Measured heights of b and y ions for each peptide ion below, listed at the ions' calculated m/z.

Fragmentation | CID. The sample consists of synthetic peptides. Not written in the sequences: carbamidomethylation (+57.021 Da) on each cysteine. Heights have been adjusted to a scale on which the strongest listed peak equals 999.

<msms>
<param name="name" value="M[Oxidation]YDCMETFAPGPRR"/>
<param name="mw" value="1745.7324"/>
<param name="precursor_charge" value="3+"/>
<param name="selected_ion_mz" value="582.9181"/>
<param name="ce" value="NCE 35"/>
<productMz>166.1137 175.1190 214.6400 243.1508 291.6772 311.1060 327.1957 331.2201 400.7299 426.1329 428.2728 451.2538 485.2943 581.2953 582.3470 586.1636 653.3842 661.3106 717.2041 718.8241 800.3558 800.4526 846.2467 901.5002 947.2944 1030.5428 1094.3628 1165.3999</productMz>
<int>1 10 4 9 53 73 45 7 68 50 24 145 25 1 2 1 26 357 24 999 222 222 15 8 11 2 3 5</int>
<ion>"y2 2+" "y1" "y3 2+" "y4 2+" "y5 2+" "b2" "y6 2+" "y2" "y7 2+" "b3" "y3" "y8 2+" "y4" "y10 2+" "y5" "b4" "y6" "y11 2+" "b5" "y12 2+" "y13 2+" "y7" "b6" "y8" "b7" "y9" "b8" "b9"</ion>
</msms>

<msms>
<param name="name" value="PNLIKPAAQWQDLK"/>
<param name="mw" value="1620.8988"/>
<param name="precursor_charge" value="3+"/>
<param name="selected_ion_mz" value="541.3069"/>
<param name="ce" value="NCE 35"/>
<productMz>188.1155 212.1030 252.1448 260.1969 283.6867 325.1870 332.2130 345.1845 375.2238 403.2502 409.2138 438.2711 444.7323 467.2794 480.2509 503.2824 528.7773 560.3191 566.3661 592.8248 624.3484 649.3668 663.4188 681.8619 689.3617 705.9088 734.4559 738.4039 762.9303 805.4930 817.4203 888.4574 933.5516 959.4945 1056.5472 1119.6310 1184.6422 1247.6896 1297.7263</productMz>
<int>1 276 1 581 18 273 15 35 44 29 51 175 93 38 31 85 216 41 65 245 49 647 12 999 303 637 23 35 470 65 54 59 93 23 279 16 18 2 1</int>
<ion>"y3 2+" "b2" "y4 2+" "y2" "b5 2+" "b3" "b6 2+" "y5 2+" "y3" "b8 2+" "y6 2+" "b4" "y7 2+" "b9 2+" "y8 2+" "y4" "y9 2+" "b10 2+" "b5" "y10 2+" "b11 2+" "y11 2+" "b6" "b12 2+" "y5" "y12 2+" "b7" "b13 2+" "y13 2+" "b8" "y6" "y7" "b9" "y8" "y9" "b10" "y10" "b11" "y11"</ion>
</msms>

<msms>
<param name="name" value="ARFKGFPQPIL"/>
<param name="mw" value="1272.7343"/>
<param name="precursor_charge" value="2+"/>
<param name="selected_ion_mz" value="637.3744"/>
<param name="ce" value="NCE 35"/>
<productMz>228.1455 245.1860 342.2387 354.2030 375.2139 450.2711 466.7587 470.2973 503.3089 515.2851 523.8053 560.3303 567.3501 571.8271 707.3987 714.4185 771.4399 804.4515 899.5349 932.5101 1029.5629 1046.6033 1142.6470</productMz>
<int>11 22 216 2 14 5 84 35 86 112 45 28 117 999 232 23 19 41 20 519 16 31 4</int>
<ion>"b2" "y2" "y3" "b6 2+" "b3" "y8 2+" "b8 2+" "y4" "b4" "b9 2+" "y9 2+" "b5" "y5" "b10 2+" "b6" "y6" "y7" "b7" "y8" "b8" "b9" "y9" "b10"</ion>
</msms>

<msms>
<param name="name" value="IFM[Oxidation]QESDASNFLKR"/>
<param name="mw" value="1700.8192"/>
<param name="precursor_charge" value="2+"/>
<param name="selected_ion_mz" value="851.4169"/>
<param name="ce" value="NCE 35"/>
<productMz>261.1598 303.2139 408.1952 416.2980 418.2429 519.2723 536.2537 563.3664 583.7936 647.8229 665.2963 677.4093 721.3406 752.3284 764.3610 764.4413 794.8749 835.4785 867.3553 938.3924 950.5054 1025.4244 1037.5375 1139.4674 1166.5801 1286.5358 1294.6385 1399.6199 1441.6740 1527.7148 1588.7424</productMz>
<int>20 54 81 104 16 25 54 133 36 104 132 162 682 34 377 377 545 999 95 65 303 22 867 25 371 68 243 40 64 30 2</int>
<ion>"b2" "y2" "b3" "y3" "y7 2+" "y9 2+" "b4" "y4" "y10 2+" "y11 2+" "b5" "y5" "y12 2+" "b6" "b13 2+" "y6" "y13 2+" "y7" "b7" "b8" "y8" "b9" "y9" "b10" "y10" "b11" "y11" "b12" "y12" "b13" "y13"</ion>
</msms>

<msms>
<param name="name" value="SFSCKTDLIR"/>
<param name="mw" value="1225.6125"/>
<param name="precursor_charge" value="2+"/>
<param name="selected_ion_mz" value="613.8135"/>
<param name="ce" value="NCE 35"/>
<productMz>175.1190 235.1077 288.2030 309.1845 322.1397 356.1602 373.2320 401.2871 413.6736 453.2473 470.2157 482.1704 496.7633 516.3140 526.7577 570.2975 617.3617 711.3130 745.4567 826.3400 905.4873 939.4241 992.5193 1052.5081 1139.5878</productMz>
<int>36 98 49 4 52 5 95 418 3 203 102 60 999 192 13 178 125 66 379 219 237 54 345 92 1</int>
<ion>"y1" "b2" "y2" "y5 2+" "b3" "b6 2+" "y6 2+" "y3" "b7 2+" "y7 2+" "b8 2+" "b4" "y8 2+" "y4" "b9 2+" "y9 2+" "y5" "b6" "y6" "b7" "y7" "b8" "y8" "b9" "y9"</ion>
</msms>

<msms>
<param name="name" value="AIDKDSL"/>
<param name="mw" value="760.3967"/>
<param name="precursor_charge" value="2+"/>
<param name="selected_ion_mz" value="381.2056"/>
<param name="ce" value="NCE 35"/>
<productMz>132.1019 185.1284 219.1339 272.1423 289.1450 300.1554 315.6583 334.1609 345.6871 428.2504 462.2558 543.2773 577.2828 630.3093 690.3668</productMz>
<int>10 264 5 1 1 19 5 2 23 3 24 5 999 43 11</int>
<ion>"y1" "b2" "y2" "b5 2+" "y5 2+" "b3" "b6 2+" "y3" "y6 2+" "b4" "y4" "b5" "y5" "b6" "y6"</ion>
</msms>

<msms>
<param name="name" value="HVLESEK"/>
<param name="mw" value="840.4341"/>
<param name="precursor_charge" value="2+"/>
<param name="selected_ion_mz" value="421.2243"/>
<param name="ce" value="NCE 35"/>
<productMz>147.1128 237.1346 240.1343 276.1554 283.6503 303.1607 348.1716 350.2187 363.1874 479.2613 492.2300 566.2933 605.3141 695.3359 704.3825</productMz>
<int>169 604 64 74 43 21 33 91 332 193 34 119 999 254 316</int>
<ion>"y1" "b2" "b4 2+" "y2" "b5 2+" "y5 2+" "b6 2+" "b3" "y3" "b4" "y4" "b5" "y5" "b6" "y6"</ion>
</msms>

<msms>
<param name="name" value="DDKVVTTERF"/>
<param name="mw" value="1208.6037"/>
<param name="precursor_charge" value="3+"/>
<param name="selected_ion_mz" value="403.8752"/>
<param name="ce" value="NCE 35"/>
<productMz>166.0863 180.0817 226.1186 231.0612 276.6425 279.1501 322.1874 327.1663 329.6740 380.1978 426.2347 444.7191 451.2299 458.2245 490.2822 522.7697 547.7957 552.2776 557.2930 653.3253 658.3406 752.3937 759.3883 851.4622</productMz>
<int>511 8 102 165 623 200 222 937 967 309 82 60 495 337 525 999 104 861 714 374 214 5 15 3</int>
<ion>"y1" "b3 2+" "y3 2+" "b2" "y4 2+" "b5 2+" "y2" "y5 2+" "b6 2+" "b7 2+" "y7 2+" "b8 2+" "y3" "b4" "y8 2+" "b9 2+" "y9 2+" "y4" "b5" "y5" "b6" "y6" "b7" "y7"</ion>
</msms>